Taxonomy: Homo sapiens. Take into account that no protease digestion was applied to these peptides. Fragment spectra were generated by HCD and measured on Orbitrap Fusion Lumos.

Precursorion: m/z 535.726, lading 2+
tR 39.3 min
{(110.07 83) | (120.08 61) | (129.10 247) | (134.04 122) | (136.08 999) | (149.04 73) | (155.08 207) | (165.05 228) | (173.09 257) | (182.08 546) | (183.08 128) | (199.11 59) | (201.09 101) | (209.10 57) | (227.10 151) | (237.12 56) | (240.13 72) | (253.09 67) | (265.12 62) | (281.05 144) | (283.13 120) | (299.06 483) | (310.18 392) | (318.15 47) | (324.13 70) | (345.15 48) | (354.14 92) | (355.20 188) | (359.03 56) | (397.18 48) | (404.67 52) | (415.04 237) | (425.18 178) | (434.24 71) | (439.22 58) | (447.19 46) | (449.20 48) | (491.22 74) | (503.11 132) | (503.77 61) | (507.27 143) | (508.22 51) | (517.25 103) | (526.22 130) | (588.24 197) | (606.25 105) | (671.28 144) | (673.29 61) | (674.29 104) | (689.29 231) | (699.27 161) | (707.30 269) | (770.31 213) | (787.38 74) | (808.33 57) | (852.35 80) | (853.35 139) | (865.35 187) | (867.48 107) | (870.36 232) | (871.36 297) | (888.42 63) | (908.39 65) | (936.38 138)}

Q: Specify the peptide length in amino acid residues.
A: A total of 9 residues.

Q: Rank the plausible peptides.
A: EAYTDHATY (high)

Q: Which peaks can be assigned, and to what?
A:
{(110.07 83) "imm(H)" | (120.08 61) "?" | (129.10 247) "?" | (134.04 122) "?" | (136.08 999) "imm(Y)" | (149.04 73) "?" | (155.08 207) "?" | (165.05 228) "?" | (173.09 257) "a2" | (182.08 546) "y1" | (183.08 128) "b2-H2O" | (199.11 59) "?" | (201.09 101) "b2" | (209.10 57) "int HA" | (227.10 151) "?" | (237.12 56) "?" | (240.13 72) "?" | (253.09 67) "int DH" | (265.12 62) "y2-H2O" | (281.05 144) "?" | (283.13 120) "y2" | (299.06 483) "?" | (310.18 392) "?" | (318.15 47) "?" | (324.13 70) "int DHA" | (345.15 48) "y6-H2O++" | (354.14 92) "int TDH" | (355.20 188) "?" | (359.03 56) "?" | (397.18 48) "?" | (404.67 52) "?" | (415.04 237) "?" | (425.18 178) "int TDHA" | (434.24 71) "?" | (439.22 58) "?" | (447.19 46) "b4-H2O" | (449.20 48) "?" | (491.22 74) "y4" | (503.11 132) "?" | (503.77 61) "?" | (507.27 143) "?" | (508.22 51) "?" | (517.25 103) "?" | (526.22 130) "?" | (588.24 197) "y5-H2O" | (606.25 105) "y5" | (671.28 144) "?" | (673.29 61) "?" | (674.29 104) "?" | (689.29 231) "y6-H2O" | (699.27 161) "b6-H2O" | (707.30 269) "y6" | (770.31 213) "b7-H2O" | (787.38 74) "?" | (808.33 57) "?" | (852.35 80) "y7-H2O" | (853.35 139) "?" | (865.35 187) "?" | (867.48 107) "?" | (870.36 232) "y7" | (871.36 297) "b8-H2O" | (888.42 63) "?" | (908.39 65) "?" | (936.38 138) "?"}

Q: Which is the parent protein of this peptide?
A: Plexin-B2 (PLXNB2, O15031), residues 198 to 206.

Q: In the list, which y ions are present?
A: y1, y2, y4, y5, y6 and y7.

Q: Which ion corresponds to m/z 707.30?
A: That's y6 at m/z 707.30, in other words the last 6 residues (TDHATY), charge 1+.

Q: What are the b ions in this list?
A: b2.